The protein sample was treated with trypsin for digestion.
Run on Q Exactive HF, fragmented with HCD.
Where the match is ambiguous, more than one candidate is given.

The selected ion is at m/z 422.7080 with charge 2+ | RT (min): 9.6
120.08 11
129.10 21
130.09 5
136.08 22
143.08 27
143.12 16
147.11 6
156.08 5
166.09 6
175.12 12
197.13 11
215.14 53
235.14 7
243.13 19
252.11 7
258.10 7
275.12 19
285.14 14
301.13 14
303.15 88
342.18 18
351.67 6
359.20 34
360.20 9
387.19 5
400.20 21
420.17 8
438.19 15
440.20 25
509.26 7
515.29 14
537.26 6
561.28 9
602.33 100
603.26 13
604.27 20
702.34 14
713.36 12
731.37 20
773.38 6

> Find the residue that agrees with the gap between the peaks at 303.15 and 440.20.
For a gap of 137.05, the match is histidine (H), with residue mass 137.06.

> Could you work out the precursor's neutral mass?
843.401 Da; that is (m/z − 1.00728) times 2.

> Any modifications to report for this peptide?
No.

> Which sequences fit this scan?
AAVYHHF (very high)

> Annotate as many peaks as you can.
120.08 imm F; 136.08 imm Y; 143.08 b(2); 166.09 y(1); 285.14 y(2)-H2O; 303.15 y(2); 351.67 y(5)²⁺; 387.19 y(6)²⁺; 400.20 int VYH; 438.19 int YHH; 440.20 y(3); 537.26 int VYHH; 702.34 y(5); 773.38 y(6)

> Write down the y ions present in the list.
y1, y2, y3, y5 and y6.

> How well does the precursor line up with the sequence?
With a calculated m/z of 422.7087, the error comes to -1.6 ppm.

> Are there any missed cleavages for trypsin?
No site was missed.